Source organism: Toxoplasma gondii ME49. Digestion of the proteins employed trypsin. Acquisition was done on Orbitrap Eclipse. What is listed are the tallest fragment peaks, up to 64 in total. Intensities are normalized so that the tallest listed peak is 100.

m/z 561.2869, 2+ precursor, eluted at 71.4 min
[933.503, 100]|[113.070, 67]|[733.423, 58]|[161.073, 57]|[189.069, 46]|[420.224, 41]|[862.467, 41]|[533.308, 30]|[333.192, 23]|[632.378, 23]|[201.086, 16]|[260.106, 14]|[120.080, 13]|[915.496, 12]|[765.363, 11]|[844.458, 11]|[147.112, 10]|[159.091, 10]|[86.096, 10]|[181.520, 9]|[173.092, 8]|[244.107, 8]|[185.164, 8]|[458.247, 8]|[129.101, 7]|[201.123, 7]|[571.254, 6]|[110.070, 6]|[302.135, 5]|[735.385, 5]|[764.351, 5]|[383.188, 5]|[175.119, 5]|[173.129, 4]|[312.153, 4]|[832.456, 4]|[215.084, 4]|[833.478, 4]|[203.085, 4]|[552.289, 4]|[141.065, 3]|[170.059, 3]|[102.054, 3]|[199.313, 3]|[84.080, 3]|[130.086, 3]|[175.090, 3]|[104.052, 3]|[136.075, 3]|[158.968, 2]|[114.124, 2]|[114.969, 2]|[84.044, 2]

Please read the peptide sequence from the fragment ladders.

A precursor at m/z 561.2869 with charge 2+ means a neutral mass of 1120.559 Da.

Beginning at water plus a proton (19.018), read the y ions from the C-terminus:
y1 147.112: +128.094 = K
y2 333.192: +186.080 = W
y3 420.224: +87.032 = S
y4 533.308: +113.084 = L/I
y5 632.378: +99.070 = V
y6 733.423: +101.045 = T
y7 862.467: +129.044 = E
y8 933.503: +71.036 = A
Intact peptide (MH+) less the final y ion: 188.06 = tentatively G + M, or S + T, order unknown

The b ladder begins at 1.007 (a proton) and is read from the N-terminus:
b2 189.069: +188.062 = tentatively G + M, or S + T, order unknown
b3 260.106: +71.037 = A

Reading, N- to C-terminus: (188.062 Da)AETVLSWK (unresolved stretches are given as masses). Any L could be I.

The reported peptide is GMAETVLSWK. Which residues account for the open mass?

188.062 Da is GM, whose residues add up to 188.062.
Calculated mass 1120.559 Da; observed 1120.559 Da.

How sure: 0.99
Fragment annotation: 147.112 -> y1+, 333.192 -> y2+, 420.224 -> y3+, 533.308 -> y4+, 632.378 -> y5+, 733.423 -> y6+, 862.467 -> y7+, 933.503 -> y8+, 189.069 -> b2+, 260.106 -> b3+, 129.101 -> y1-H2O+, 130.086 -> y1-NH3+, 844.458 -> y7-H2O+, 915.496 -> y8-H2O+, 458.247 -> y8-H2O++, 571.254 -> b6-H2O+, 161.073 -> a2+, 173.092 -> internal-AE-CO, 173.129 -> internal-TV-CO, 175.090 -> internal-MA-CO, 201.086 -> internal-AE, 201.123 -> internal-TV, 203.085 -> internal-MA, 302.135 -> internal-AET, 84.044 -> immonium E-H2O, 84.080 -> immonium K-NH3, 86.096 -> immonium L/I, 102.054 -> immonium E, 104.052 -> immonium M, 159.091 -> immonium W